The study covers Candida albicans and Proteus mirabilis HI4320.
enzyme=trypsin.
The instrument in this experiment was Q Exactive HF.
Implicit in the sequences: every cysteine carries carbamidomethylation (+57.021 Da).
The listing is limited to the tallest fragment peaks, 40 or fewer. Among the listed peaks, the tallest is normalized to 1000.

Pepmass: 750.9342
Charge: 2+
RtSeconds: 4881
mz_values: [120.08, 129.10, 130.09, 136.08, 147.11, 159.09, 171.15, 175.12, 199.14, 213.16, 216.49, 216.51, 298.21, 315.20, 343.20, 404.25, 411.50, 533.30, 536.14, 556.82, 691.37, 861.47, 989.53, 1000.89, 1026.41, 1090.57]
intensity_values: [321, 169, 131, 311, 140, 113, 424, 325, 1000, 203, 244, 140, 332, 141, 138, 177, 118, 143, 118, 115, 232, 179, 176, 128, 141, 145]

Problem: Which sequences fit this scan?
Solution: VVVLTGAGISAESGIK
Confidence in the match: 99%

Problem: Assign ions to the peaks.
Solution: y1-H2O = 129.10 | y1-NH3 = 130.09 | y1 = 147.11 | a2 = 171.15 | b2 = 199.14 | internal VL = 213.16 | b3 = 298.21 | internal LTGA = 343.20 | y4 = 404.25 | y5 = 533.30 | y7 = 691.37 | y9 = 861.47 | y11 = 989.53 | y12 = 1090.57